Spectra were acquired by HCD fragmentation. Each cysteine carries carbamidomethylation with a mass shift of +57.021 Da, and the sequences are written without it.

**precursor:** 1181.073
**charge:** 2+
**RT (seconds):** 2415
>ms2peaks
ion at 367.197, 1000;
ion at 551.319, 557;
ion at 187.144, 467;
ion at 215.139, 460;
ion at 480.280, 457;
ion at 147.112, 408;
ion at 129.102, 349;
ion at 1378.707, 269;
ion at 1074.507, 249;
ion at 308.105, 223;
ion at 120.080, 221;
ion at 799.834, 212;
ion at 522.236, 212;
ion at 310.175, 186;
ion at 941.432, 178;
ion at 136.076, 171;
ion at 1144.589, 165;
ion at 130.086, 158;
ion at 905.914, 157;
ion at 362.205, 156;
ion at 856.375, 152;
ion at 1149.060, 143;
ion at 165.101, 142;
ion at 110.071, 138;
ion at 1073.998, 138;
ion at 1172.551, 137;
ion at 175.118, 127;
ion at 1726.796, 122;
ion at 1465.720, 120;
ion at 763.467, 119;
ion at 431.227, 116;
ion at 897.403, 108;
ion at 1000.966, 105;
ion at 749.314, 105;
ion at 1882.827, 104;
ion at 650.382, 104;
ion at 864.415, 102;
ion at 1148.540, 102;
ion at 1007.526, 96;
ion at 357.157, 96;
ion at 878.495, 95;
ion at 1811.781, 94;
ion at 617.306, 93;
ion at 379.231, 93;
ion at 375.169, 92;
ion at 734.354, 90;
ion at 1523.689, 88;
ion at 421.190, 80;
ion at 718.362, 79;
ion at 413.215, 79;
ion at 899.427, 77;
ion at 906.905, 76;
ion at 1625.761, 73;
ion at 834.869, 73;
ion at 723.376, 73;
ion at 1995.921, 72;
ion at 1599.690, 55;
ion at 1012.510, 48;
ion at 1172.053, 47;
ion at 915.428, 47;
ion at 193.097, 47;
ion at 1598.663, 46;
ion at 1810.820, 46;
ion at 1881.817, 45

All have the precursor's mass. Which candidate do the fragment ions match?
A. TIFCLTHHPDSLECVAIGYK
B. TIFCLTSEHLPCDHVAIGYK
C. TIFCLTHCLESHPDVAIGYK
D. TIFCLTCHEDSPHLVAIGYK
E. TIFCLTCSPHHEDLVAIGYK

Chosen: E (TIFCLTCSPHHEDLVAIGYK).

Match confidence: confident
Interpreted peaks: {"147.112": "y1 +K", "310.175": "y2 +Y", "367.197": "y3 +G", "480.280": "y4 +I", "551.319": "y5 +A", "650.382": "y6 +V", "763.467": "y7 +L", "878.495": "y8 +D", "1007.526": "y9 +E", "1144.589": "y10 +H", "1378.707": "y12 +PH", "1465.720": "y13 +S", "1625.761": "y14 +C", "1726.796": "y15 +T", "1073.998": "y18 2+ +FCL", "215.139": "b2 +TI", "362.205": "b3 +F", "522.236": "b4 +C", "1598.663": "b13", "799.834": "b13 2+", "856.375": "b14 2+ +L", "1810.820": "b15 +V", "905.914": "b15 2+", "941.432": "b16 2+ +A", "129.102": "y1-H2O", "130.086": "y1-NH3", "617.306": "b5-H2O", "718.362": "b6-H2O", "187.144": "a2", "1172.053": "prec-H2O 2+", "1172.551": "prec-NH3 2+", "308.105": "internal-FC", "357.157": "internal-CLT-H2O", "375.169": "internal-CLT", "421.190": "internal-IFC", "110.071": "imm(H)", "120.080": "imm(F)", "136.076": "imm(Y)", "1074.507": "y18 2+ isotope"}